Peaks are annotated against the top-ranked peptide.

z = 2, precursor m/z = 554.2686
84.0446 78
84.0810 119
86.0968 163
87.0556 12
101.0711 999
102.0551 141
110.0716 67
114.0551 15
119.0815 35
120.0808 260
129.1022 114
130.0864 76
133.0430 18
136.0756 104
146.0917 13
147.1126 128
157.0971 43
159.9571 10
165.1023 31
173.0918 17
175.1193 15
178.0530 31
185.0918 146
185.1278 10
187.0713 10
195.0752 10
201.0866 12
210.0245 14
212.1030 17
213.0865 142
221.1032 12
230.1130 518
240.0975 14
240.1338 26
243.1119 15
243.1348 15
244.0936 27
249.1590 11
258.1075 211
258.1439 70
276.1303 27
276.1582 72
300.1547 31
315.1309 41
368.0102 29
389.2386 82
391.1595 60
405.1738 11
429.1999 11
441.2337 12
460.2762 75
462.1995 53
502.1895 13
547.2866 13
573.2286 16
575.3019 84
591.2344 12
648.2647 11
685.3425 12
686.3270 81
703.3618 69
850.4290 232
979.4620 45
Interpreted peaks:
- y1, 147.1126
- y2, 276.1582
- y3, 389.2386
- y4, 460.2762
- y5, 575.3019
- y6, 703.3618
- y7, 850.4290
- y8, 979.4620
- b2, 258.1075
- b3, 405.1738
- b5, 648.2647
- y1-H2O, 129.1022
- y1-NH3, 130.0864
- y2-H2O, 258.1439
- y6-NH3, 686.3270
- b2-H2O, 240.0975
- a1, 101.0711
- a2, 230.1130
- int AL, 185.1278
- int DA, 187.0713
- int LE, 243.1348
- int QD, 244.0936
- int DAL, 300.1547
- int QDA, 315.1309
- int FQD, 391.1595
- int DALE, 429.1999
- int FQDA, 462.1995
- immonium E-H2O, 84.0446
- immonium K-NH3, 84.0810
- immonium L/I, 86.0968
- immonium E, 102.0551
- immonium F, 120.0808
Top hit: (cam)-AEFQDALEK
Probability correct: 0.80
Alternative assignments: AE(cam)FQDALEK, 0.05

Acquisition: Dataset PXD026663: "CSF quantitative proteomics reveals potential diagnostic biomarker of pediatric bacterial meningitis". The sample comes from Homo sapiens. Conditions of this sample: material: cerebrospinal fluid. The protease used was trypsin. Instrument | Q Exactive. Where isotope peaks gave a fragment's charge, it was converted to its singly charged m/z.